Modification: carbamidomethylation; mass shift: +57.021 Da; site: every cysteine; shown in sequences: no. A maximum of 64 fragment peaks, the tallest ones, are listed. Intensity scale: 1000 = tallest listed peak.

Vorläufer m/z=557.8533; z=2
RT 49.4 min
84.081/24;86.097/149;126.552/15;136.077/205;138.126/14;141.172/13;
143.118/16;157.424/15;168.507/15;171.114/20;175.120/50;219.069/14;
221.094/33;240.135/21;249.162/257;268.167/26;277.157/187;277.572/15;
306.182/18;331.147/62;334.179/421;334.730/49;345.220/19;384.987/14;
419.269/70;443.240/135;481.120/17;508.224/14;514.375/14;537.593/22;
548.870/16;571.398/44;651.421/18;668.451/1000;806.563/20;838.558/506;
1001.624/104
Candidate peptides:
- LYGLPGLILR 99%
Elemental formula: C54H91N13O12
Mass error: +0.9 ppm
Explained intensity: 85%
Bond coverage: 7 of 9
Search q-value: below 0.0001
Interpreted peaks:
y6: 668.451
y8: 838.558
b3: 334.179
a2: 249.162
imm(Y): 136.077
b2: 277.157
imm(L/I): 86.097
y9: 1001.624
y1: 175.120
y6++: 334.730
y5: 571.398
int. YG: 221.094
int. GLP: 268.167
int. GL: 171.114
y6-NH3: 651.421
a3: 306.182
int. GL-CO: 143.118
y4: 514.375

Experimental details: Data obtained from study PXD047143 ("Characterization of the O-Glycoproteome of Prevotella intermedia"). Derived from Prevotella intermedia ATCC 25611 = DSM 20706. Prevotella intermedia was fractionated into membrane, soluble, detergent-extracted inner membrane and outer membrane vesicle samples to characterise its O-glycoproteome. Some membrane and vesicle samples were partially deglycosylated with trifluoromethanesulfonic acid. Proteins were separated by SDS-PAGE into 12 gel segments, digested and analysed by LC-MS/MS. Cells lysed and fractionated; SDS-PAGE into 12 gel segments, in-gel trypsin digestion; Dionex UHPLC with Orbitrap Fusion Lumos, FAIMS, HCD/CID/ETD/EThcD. Protease: trypsin. Mass spectrometer used: Orbitrap Fusion Lumos.